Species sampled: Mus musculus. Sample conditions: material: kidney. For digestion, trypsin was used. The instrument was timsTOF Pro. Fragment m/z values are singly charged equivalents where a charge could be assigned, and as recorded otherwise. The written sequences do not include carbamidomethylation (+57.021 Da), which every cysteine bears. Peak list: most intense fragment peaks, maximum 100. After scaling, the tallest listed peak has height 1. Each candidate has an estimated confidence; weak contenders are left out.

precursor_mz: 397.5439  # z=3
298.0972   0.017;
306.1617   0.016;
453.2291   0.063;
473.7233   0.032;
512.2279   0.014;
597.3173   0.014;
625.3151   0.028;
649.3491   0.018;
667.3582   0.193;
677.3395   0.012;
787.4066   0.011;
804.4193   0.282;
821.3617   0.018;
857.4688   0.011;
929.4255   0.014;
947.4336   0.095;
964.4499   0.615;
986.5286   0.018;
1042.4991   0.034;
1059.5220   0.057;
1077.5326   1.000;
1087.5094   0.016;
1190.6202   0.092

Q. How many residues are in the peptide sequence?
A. A total of 8 residues.

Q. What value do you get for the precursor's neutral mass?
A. Neutral mass = 3 × (m/z − 1.00728) = 1189.610 Da.

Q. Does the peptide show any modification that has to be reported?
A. Yes, the peptide carries hydroxyisobutyrylation on K5.

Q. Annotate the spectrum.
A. y2 +MR at 306.1617; y3 +F at 453.2291; y4 +K(+86.04) at 667.3582; y5 +H at 804.4193; y6 +C at 964.4499; y7 +L at 1077.5326; y4-H2O at 649.3491; y6-NH3 at 947.4336; prec at 1190.6202; internal CH at 298.0972; internal CHK(+86.04) at 512.2279; internal LCHK(+86.04) at 625.3151

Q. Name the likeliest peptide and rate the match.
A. ILCHK(+86.04)FMR
Certainty: very likely, 90%
Other candidates: none

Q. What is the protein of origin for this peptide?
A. Actin-related protein 2/3 complex subunit 4 (Arpc4, P59999), residues 85 to 92.

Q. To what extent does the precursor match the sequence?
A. We calculate m/z 397.5439, so the error is -0.1 ppm.

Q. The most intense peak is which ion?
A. m/z 1077.5326 = y7; the last 7 residues (LCHKFMR), charge 1+.

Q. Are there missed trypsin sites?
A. No.